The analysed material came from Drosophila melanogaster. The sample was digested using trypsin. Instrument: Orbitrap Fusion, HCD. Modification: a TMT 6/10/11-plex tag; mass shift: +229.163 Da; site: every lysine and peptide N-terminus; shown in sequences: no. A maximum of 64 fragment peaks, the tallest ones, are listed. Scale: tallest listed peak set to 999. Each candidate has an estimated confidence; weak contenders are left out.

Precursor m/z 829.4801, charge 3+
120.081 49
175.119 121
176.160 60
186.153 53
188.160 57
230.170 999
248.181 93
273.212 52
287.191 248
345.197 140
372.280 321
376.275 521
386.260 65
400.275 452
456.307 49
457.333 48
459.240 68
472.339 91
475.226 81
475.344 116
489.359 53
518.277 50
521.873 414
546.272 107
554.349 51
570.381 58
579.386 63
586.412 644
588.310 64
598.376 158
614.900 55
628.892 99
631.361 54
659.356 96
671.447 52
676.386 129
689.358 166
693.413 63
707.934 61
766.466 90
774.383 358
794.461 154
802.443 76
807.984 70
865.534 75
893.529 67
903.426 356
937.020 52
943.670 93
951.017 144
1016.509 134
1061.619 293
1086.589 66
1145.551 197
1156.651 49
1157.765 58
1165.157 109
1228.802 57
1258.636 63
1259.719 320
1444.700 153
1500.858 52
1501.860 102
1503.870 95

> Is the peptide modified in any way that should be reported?
No, none to report.

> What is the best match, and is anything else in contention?
DNSLDEIELADVKPIK [99%]

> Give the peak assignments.
| m/z | ion |
|---|---|
| 376.275 | y1 |
| 489.359 | y2 |
| 586.412 | y3 |
| 943.670 | y4 |
| 472.339 | y4++ |
| 521.873 | y5++ |
| 1157.765 | y6 |
| 579.386 | y6++ |
| 1228.802 | y7 |
| 614.900 | y7++ |
| 671.447 | y8++ |
| 345.197 | b1 |
| 459.240 | b2 |
| 546.272 | b3 |
| 659.356 | b4 |
| 774.383 | b5 |
| 903.426 | b6 |
| 1016.509 | b7 |
| 1145.551 | b8 |
| 1258.636 | b9 |
| 1444.700 | b11 |
| 951.017 | b13++ |
| 570.381 | y6-H2O++ |
| 518.277 | a3 |
| 631.361 | a4 |
| 457.333 | internal-VK |
| 230.170 | intact tag |

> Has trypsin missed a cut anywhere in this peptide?
The peptide contains none.

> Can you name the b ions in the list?
b1, b2, b3, b4, b5, b6, b7, b8, b9, b11 and b13.